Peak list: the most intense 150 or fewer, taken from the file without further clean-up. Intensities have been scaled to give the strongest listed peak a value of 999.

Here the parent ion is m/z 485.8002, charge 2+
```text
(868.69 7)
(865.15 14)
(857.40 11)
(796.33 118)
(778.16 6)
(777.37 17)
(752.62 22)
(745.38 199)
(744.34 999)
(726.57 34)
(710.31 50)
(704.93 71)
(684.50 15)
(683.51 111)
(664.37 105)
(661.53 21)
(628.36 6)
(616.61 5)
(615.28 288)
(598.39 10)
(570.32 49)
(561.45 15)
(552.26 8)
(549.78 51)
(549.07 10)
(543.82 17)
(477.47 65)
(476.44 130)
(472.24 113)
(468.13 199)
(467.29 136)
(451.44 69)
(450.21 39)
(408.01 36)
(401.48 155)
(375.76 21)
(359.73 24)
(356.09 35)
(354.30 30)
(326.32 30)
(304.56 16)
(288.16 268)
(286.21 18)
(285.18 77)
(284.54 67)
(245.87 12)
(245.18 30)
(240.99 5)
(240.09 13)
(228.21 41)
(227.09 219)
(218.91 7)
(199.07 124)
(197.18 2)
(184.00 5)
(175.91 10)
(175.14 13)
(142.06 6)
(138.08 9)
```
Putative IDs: {"LLEE(me)ALLR": 0.90}
Elemental formula: C44H79N11O13; Theoretical neutral mass: 969.5859 Da; Precursor mass error: -0.0 ppm; Matched intensity: 59%; Cleavages seen: 6 of 7; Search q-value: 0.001; Order not shown by the fragments: none
Peak identities:
744.34	y6
615.28	y5
288.16	y2
227.09	b2
745.38	y6 M+1
199.07	a2
796.33	b7
472.24	y4
683.51	b6
570.32	b5
356.09	b3
684.50	b6 M+1

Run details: The biological material was derived from Homo sapiens. Digestion of the proteins employed trypsin. Fragment tolerance: 0.5 m/z.